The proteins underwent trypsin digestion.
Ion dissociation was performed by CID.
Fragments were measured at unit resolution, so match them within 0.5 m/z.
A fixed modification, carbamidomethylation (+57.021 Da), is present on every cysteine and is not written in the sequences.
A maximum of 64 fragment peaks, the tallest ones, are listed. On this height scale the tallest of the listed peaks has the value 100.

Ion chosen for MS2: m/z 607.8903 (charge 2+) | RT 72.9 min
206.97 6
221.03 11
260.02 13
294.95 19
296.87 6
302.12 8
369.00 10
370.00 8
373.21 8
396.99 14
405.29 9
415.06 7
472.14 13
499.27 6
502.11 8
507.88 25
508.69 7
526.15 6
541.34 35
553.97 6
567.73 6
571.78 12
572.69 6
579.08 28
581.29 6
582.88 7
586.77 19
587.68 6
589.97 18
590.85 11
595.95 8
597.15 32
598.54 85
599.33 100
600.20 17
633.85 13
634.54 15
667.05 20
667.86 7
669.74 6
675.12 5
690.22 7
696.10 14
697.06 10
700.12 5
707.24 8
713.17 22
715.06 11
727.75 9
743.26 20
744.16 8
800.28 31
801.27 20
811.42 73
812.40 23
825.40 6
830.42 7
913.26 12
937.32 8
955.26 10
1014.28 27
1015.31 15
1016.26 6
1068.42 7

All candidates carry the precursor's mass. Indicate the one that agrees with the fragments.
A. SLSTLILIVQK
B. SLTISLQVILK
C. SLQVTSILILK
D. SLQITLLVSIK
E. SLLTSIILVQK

Best fit: B

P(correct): 0.99
Peak assignments: y2 (260.02) | y3 (373.21) | y4 (472.14) | y5 (600.20) | y6 (713.17) | y7 (800.28) | y9(2+) (507.88) | b3 (302.12) | b4 (415.06) | b5 (502.11) | b7 (743.26) | b9 (955.26) | b10 (1068.42) | b4-18 (396.99) | b6-18 (597.15) | b8-17 (825.40) | b9-18 (937.32) | precursor-18(2+) (598.54) | b7 isotope (744.16) | y7 isotope (801.27)